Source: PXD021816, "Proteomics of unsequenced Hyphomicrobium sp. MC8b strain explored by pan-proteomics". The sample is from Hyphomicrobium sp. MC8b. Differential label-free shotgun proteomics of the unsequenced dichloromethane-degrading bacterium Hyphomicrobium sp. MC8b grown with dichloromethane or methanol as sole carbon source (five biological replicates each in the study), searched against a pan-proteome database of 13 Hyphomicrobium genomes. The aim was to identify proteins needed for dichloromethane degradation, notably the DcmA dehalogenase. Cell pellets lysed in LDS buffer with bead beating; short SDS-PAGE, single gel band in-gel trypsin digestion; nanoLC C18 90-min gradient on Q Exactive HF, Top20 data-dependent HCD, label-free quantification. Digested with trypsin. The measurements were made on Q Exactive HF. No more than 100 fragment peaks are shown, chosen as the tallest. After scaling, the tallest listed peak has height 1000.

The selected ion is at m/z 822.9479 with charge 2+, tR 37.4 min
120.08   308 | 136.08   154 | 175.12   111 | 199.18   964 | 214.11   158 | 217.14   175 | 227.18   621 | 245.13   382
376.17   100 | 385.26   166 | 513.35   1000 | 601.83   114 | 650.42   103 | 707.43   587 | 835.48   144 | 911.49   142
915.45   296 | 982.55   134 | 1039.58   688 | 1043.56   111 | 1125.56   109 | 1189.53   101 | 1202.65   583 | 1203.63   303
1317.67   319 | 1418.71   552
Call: ILTDYGFQGHPLRK, very high, 99%
Modifications: none
Calculated mass: 1643.8784 Da
Error: +1.7 ppm
Share of listed intensity explained: 74%
Backbone bonds with an ion: 9 of 13
Observed mass: 1643.881 Da
Stretches of unproven order: P11-K14
Peak identities:
imm. F	120.08
imm. Y	136.08
a2	199.18
b2	227.18
y4	513.35
y10++	601.83
y5	650.42
y6	707.43
y7	835.48
y8	982.55
y9	1039.58
y10	1202.65
y11	1317.67
y12	1418.71